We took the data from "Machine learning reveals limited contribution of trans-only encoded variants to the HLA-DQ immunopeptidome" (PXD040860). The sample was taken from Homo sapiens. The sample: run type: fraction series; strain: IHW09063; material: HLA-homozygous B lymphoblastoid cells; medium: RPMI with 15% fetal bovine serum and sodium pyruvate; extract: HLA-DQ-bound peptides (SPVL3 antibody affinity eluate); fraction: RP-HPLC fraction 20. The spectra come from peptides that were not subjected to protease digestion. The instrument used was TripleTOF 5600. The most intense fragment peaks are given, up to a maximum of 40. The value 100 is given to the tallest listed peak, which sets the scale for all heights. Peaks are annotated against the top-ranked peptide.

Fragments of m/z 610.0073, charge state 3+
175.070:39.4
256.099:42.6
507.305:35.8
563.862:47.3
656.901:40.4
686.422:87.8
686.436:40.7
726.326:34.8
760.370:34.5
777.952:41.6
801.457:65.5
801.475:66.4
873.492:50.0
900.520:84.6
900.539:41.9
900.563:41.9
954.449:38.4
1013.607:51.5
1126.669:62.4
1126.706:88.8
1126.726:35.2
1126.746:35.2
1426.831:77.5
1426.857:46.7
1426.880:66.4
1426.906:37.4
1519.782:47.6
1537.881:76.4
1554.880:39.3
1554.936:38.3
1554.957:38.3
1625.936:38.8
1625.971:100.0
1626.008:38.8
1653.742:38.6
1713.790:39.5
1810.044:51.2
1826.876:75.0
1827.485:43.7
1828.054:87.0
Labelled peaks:
m/z 175.070: a2
m/z 256.099: b3-H2O
m/z 507.305: y9^2+
m/z 563.862: y10^2+
m/z 656.901: y12^2+
m/z 686.436: y6
m/z 777.952: y14^2+
m/z 801.457: y7
m/z 900.520: y8
m/z 1013.607: y9
m/z 1126.706: y10
m/z 1426.831: y13
m/z 1537.881: y14-NH3
m/z 1554.880: y14
m/z 1625.936: y15
Proposed peptide: DSAQNSVIIVDKNGRLV (high, 99%)
PTMs: none
Molecular formula: C77H134N24O27
Monoisotopic mass: 1826.9850 Da
Precursor error: +8.2 ppm
Share of listed intensity explained: 39%
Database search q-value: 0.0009
Source protein: Transferrin receptor protein 1 (TFRC, P02786)
Residues: 194-210